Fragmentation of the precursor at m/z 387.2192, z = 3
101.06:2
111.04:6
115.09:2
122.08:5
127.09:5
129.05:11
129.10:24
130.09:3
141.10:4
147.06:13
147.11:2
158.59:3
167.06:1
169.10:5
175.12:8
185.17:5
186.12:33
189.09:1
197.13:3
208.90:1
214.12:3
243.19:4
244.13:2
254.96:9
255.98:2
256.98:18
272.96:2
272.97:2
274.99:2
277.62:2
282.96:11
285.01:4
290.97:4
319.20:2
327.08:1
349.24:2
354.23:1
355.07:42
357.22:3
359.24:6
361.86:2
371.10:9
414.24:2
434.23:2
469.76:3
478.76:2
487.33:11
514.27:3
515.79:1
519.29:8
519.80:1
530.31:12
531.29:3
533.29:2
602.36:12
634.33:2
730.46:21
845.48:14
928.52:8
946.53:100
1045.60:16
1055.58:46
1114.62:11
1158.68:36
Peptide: NVTDKDKALR
Conf.: confident
Formula: C48H86N16O17; Calculated monoisotopic mass: 1158.6357 Da; Precursor mass error: +0.1 ppm; Explained intensity: 41%; Bond coverage: 8 of 9; Source protein: Ubiquinone/menaquinone biosynthesis C-methyltransferase UbiE (ubiE, P0A888); Precursor neutral mass: 1158.636 Da; Stretches of unproven order: A8-L9
Fragment assignments: 946.53 y8, 186.12 a2, 730.46 y6, 1045.60 y9, 845.48 y7, 602.36 y5, 487.33 y4, 928.52 y8-H2O, 175.12 y1, 359.24 y3, 357.22 y6-NH3(2+), 214.12 b2, 414.24 y7-H2O(2+), 244.13 internal DK

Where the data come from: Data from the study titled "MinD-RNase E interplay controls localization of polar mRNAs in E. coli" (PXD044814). Sample species: Escherichia coli. Sample details: strain: chi1488 (minicell-producing); material: minicells (cell poles); extract: anti-GFP pull-down of MS2-GFP-bound RNA, on-bead tryptic digest. The peptides result from digestion with trypsin. Spectrometer: Q Exactive Plus. Fragment peaks have been charge-reduced to 1+ wherever their charge could be determined.